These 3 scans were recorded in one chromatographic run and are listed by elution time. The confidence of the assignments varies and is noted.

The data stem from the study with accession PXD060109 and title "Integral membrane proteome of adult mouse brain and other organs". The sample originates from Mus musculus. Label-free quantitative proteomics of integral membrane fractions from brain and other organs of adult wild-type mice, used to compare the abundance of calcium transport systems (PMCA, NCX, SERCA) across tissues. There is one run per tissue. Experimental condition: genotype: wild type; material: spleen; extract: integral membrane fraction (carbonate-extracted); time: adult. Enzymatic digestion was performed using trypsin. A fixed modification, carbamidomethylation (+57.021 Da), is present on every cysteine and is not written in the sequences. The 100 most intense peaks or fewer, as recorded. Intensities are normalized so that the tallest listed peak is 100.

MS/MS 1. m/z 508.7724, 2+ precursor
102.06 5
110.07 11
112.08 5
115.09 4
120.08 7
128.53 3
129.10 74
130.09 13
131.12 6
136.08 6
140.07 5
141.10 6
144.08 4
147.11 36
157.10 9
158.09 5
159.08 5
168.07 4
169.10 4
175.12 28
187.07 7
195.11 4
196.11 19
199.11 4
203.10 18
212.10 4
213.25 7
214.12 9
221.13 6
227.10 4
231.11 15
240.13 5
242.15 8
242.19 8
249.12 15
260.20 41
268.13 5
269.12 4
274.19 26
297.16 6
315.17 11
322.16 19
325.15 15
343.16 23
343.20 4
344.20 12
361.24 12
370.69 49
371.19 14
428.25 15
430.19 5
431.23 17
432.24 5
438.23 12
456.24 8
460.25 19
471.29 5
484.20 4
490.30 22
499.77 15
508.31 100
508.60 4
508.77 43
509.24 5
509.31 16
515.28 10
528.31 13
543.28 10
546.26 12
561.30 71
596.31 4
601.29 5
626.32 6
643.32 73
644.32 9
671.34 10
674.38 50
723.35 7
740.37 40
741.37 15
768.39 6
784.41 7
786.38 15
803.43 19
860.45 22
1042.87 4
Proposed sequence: (+27.99)-KGEITGEVR
ID confidence: 70%
Competing matches: (+27.99)-KGELTGEVR (prob. 20%)
Peak annotations (best match):
  175.12 y1
  274.19 y2
  460.25 y4
  561.30 y5
  674.38 y6
  803.43 y7
  860.45 y8
  157.10 b1
  214.12 b2
  343.16 b3
  456.24 b4
  158.09 y1-NH3
  196.11 b2-H2O
  325.15 b3-H2O
  438.23 b4-H2O
  129.10 a1
  315.17 a3
  428.25 a4
  499.77 parent-H2O^2
  508.77 parent^2
  159.08 internal TG
  187.07 internal GE
  102.06 imm E

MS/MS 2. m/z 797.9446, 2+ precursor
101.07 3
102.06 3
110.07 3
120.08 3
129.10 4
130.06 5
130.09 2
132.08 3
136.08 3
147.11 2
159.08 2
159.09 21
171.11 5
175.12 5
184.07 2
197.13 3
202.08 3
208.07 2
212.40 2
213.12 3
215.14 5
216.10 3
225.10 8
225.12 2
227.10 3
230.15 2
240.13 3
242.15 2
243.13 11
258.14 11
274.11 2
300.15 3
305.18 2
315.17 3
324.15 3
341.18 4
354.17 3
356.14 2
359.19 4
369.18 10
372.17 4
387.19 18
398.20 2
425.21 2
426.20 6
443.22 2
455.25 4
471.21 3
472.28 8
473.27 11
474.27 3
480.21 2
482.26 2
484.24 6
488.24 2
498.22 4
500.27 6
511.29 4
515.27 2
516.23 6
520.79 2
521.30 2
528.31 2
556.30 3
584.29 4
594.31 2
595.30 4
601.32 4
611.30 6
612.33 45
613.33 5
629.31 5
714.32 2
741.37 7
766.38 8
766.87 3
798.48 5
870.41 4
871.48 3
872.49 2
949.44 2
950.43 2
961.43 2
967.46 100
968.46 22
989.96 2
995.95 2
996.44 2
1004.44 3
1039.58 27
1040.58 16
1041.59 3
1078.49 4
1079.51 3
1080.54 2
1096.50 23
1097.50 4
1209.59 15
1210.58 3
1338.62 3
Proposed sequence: LGASNLPAGIS(+27.99)LPASAK
ID confidence: 35%
Competing matches: none
Peak annotations:
  147.11 y1
  305.18 y3
  473.27 y5
  871.48 y9
  1039.58 y11
  171.11 b2
  242.15 b3
  443.22 b5
  556.30 b6
  129.10 y1-H2O
  130.09 y1-NH3
  359.19 y4-NH3
  511.29 y11-H2O^2
  425.21 b5-H2O
  426.20 b5-NH3
  528.31 a6
  474.27 y5 13C
  1040.58 y11 13C
  1041.59 y11 13C2

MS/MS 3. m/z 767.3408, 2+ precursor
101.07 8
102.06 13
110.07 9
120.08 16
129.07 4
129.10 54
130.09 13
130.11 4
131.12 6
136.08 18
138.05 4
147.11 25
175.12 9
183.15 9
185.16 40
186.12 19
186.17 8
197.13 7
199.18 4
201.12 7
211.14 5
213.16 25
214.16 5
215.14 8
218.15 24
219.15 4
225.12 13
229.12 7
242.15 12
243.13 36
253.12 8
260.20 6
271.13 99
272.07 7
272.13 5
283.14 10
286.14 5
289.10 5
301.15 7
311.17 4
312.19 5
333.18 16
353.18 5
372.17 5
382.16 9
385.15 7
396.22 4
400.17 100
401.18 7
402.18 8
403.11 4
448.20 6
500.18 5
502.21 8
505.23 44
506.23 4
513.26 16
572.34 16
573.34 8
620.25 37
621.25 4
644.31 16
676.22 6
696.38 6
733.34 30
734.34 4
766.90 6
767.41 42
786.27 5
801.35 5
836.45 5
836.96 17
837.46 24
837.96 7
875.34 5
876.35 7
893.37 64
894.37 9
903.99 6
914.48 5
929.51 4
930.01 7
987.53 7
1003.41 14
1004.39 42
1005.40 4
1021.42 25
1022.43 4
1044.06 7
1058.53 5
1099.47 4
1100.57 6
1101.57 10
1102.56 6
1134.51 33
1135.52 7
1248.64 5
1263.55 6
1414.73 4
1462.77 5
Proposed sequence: (+27.99)-ELELQCLDGDDAK
ID confidence: 90%
Competing matches: none
Explained intensity: 62%
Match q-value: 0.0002
Source protein: Band 3 anion transport protein (Slc4a1, P04919)
Peak annotations:
  147.11 y1
  218.15 y2
  333.18 y3
  448.20 y4
  505.23 y5
  620.25 y6
  733.34 y7
  893.37 y8
  1021.42 y9
  1134.51 y10
  1263.55 y11
  271.13 b2
  400.17 b3
  513.26 b4
  801.35 b6
  129.10 y1-H2O
  130.09 y1-NH3
  201.12 y2-NH3
  876.35 y8-NH3
  1003.41 y9-H2O
  1004.39 y9-NH3
  502.21 y9-H2O^2
  253.12 b2-H2O
  382.16 b3-H2O
  243.13 a2
  372.17 a3
  229.12 internal LD
  242.15 internal LQ
  286.14 internal LDG
  289.10 internal QC
  402.18 internal LQC
  403.11 internal DGDD
  101.07 imm Q
  102.06 imm E
  130.11 y1-H2O 13C
  272.13 b2 13C
  401.18 b3 13C
  506.23 y5 13C
  621.25 y6 13C
  734.34 y7 13C
  894.37 y8 13C
  1005.40 y9-NH3 13C
  1022.43 y9 13C
  1135.52 y10 13C